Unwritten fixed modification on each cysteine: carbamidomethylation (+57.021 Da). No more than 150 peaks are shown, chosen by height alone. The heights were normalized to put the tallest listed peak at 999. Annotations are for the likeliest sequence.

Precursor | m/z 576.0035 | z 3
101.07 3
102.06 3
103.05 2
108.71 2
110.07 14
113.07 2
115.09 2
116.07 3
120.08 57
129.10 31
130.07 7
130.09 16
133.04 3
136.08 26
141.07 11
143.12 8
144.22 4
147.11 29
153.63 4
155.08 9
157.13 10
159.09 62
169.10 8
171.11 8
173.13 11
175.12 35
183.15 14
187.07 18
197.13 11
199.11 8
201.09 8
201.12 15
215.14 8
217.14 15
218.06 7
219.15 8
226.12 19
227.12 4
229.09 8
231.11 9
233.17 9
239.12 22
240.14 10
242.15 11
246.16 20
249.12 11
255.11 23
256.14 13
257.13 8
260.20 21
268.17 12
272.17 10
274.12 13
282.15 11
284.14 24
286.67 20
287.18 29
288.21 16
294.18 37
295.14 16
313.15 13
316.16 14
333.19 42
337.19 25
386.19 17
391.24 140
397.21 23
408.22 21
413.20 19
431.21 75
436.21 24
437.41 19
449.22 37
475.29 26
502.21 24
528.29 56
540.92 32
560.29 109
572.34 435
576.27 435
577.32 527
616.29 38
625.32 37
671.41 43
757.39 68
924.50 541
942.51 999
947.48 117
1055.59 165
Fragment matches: 147.11 -> y1 +K | 260.20 -> y2 +L | 475.29 -> y5 +GAS | 572.34 -> y6 +P | 286.67 -> y6²⁺ | 671.41 -> y7 +V | 942.51 -> b8 | 1055.59 -> b9 +L | 528.29 -> b9²⁺ | 129.10 -> y1-H2O | 130.09 -> y1-NH3 | 201.12 -> y4-NH3²⁺ | 924.50 -> b8-H2O | 102.06 -> a1 | 249.12 -> a2 | 155.08 -> internal PG | 187.07 -> internal AD | 197.13 -> internal VP | 313.15 -> internal PGAS | 397.21 -> internal PLAD | 120.08 -> Imm-F
Likeliest peptide: EFLRPLADLVPGASLK 90%
Modified residues: none
Formula: C80H132N20O22
Theoretical neutral mass: 1724.9825 Da
Mass error: +3.6 ppm
Intensity explained: 51%
Bond coverage: 6 of 15
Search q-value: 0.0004
Protein match: SAG-related sequence SRS44 (BN1205_081610, B9QEX1)
Taxon: Toxoplasma gondii
Order taken from the database: E1-D8, G12-S14

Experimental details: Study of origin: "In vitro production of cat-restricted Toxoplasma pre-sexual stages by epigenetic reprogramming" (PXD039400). The study's record names Homo sapiens and Toxoplasma gondii RH. Recorded for this sample: strain: RH AP2XII-1 mAID / AP2XI-2 mAID; material: infected human foreskin fibroblast cells; genotype: AP2XII-1 and AP2XI-2 conditional double knockdown (auxin-inducible degron); treatment: indole-3-acetic acid (AP2 depletion); time: 48 h; medium: DMEM with 10% fetal bovine serum. The proteins underwent trypsin digestion. Instrument for these spectra: Q Exactive HF.